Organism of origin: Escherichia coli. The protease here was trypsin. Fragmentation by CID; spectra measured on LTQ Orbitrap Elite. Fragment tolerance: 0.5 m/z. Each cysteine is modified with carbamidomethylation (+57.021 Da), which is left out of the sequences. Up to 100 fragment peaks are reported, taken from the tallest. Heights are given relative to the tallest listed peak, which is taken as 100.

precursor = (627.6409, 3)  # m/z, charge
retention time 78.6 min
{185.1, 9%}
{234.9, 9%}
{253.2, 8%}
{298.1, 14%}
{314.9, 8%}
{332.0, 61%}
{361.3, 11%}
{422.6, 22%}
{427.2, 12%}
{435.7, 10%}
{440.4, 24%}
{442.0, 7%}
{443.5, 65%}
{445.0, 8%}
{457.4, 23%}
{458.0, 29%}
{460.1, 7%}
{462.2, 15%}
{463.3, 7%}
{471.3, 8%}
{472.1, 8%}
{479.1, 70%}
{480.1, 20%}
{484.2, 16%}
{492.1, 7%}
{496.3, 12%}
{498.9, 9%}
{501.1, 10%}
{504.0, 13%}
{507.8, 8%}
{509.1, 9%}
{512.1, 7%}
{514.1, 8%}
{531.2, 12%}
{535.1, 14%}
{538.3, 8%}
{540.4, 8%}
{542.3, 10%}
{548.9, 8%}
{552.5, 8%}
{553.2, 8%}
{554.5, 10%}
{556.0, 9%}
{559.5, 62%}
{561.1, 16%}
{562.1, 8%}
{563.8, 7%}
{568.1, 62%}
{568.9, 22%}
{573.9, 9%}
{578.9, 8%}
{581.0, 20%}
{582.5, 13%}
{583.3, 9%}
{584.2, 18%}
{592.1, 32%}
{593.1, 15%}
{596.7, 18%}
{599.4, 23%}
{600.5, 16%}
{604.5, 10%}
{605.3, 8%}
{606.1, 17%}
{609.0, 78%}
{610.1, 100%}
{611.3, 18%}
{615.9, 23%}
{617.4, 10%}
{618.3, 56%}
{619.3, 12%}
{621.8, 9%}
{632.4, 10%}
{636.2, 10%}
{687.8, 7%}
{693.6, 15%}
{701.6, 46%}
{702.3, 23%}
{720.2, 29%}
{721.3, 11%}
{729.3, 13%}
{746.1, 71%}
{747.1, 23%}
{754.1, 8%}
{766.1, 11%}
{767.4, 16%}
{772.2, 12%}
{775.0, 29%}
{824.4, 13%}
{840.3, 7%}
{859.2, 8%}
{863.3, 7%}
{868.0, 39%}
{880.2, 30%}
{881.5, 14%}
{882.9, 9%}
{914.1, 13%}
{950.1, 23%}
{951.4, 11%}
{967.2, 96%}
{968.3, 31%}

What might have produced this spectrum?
{"SKVDMANPASCQLFGQK": "99%"}

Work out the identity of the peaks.
967.2 [y8], 746.1 [b7], 479.1 [y4], 568.1 [y10²⁺], 332.0 [y3], 701.6 [b13²⁺], 868.0 [b16²⁺], 592.1 [y5], 968.3 [y8+i], 880.2 [y7], 720.2 [y6], 747.1 [b7+i], 480.1 [y4+i], 484.2 [y8²⁺], 561.1 [b5], 593.1 [y5+i], 721.3 [y6+i], 501.1 [b10²⁺], 621.8 [parent-H2O³⁺], 492.1 [b10-H2O²⁺]

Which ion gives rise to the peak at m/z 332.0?
m/z 332.0 is assigned as y3, that is, the last 3 residues (GQK), charge 1+.